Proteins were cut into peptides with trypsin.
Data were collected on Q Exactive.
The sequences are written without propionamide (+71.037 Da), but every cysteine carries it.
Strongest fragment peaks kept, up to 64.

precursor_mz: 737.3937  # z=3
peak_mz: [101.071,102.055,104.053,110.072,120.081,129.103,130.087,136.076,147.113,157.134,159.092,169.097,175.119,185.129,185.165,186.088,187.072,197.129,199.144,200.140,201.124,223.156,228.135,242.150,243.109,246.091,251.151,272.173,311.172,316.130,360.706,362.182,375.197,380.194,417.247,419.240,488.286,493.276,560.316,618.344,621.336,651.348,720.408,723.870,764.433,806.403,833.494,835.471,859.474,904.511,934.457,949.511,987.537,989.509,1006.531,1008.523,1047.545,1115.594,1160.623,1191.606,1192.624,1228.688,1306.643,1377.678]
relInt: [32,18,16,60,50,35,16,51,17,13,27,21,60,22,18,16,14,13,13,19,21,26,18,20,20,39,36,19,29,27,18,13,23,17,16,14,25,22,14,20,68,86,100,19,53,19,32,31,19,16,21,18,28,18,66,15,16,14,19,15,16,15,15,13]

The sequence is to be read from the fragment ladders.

Precursor: m/z 737.3937; charge: 3+; neutral mass: 2209.159 Da.

From the C-terminus, the y series, with water plus one proton (19.018) as its origin:
y1 175.119: +156.101 = R
y3 375.197: +200.078 = perhaps A + E (order unknown)
y4 488.286: +113.089 = L/I
y5 651.348: +163.062 = Y
y6 764.433: +113.085 = L/I
y7 835.471: +71.038 = A
y8 949.511: +114.040 = N
y9 1006.531: +57.020 = G
y11 1191.606: +185.075 = perhaps A + N, or G + Q (order unknown)
y12 1306.643: +115.037 = D
y13 1377.678: +71.035 = A
From the end of the y ladder to the whole peptide (MH+): 832.49 = residues left unassigned

b fragments, read from the N-terminus, starting with one proton (1.007):
b2 251.151: +250.144 = perhaps H + L/I (order unknown)
b3 380.194: +129.043 = E
b4 493.276: +113.082 = L/I
b5 621.336: +128.060 = Q
b6 720.408: +99.072 = V
b7 833.494: +113.086 = L/I

So far the sequence reads {250.144}ELQVLAD{185.075}GNALYL{200.078}R, with masses in place of the unread parts. I and L are not distinguished.

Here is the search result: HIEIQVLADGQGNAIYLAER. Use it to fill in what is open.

The gap of 250.144 is HI, calculated 250.143.
The gap of 185.075 is GQ, calculated 185.080.
The gap of 200.078 is AE, calculated 200.080.
Whole peptide: calculated 2209.149 Da, measured 2209.159.

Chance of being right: 0.99
Ions assigned: 101.07 [Q immonium] | 102.06 [E immonium] | 110.07 [H immonium] | 136.08 [Y immonium] | 157.13 [internal-LA-CO] | 175.12 [y1+] | 185.13 [internal-LA] | 186.09 [internal-GQ] | 187.07 [internal-AD] | 200.14 [internal-QV-CO] | 223.16 [a2+] | 228.14 [internal-QV] | 242.15 [internal-IQ] | 243.11 [internal-GQG] | 251.15 [b2+] | 311.17 [b5++] | 360.71 [b6++] | 362.18 [b3-H2O+] | 375.20 [y3+] | 380.19 [b3+] | 417.25 [b7++] | 488.29 [y4+] | 493.28 [b4+] | 621.34 [b5+] | 651.35 [y5+] | 720.41 [b6+] | 723.87 [b14++] | 764.43 [y6+] | 833.49 [b7+] | 835.47 [y7+] | 949.51 [y8+] | 989.51 [y9-NH3+] | 1006.53 [y9+] | 1191.61 [y11+] | 1306.64 [y12+] | 1377.68 [y13+]
Likely interfering peptide: MNLQQQLAQFPR/2 at m/z 737.39, with 246.09 [b2+] | 272.17 [y2+] | 419.24 [y3+] | 859.47 [y7+] | 987.54 [y8+] | 1115.59 [y9+] | 1228.69 [y10+]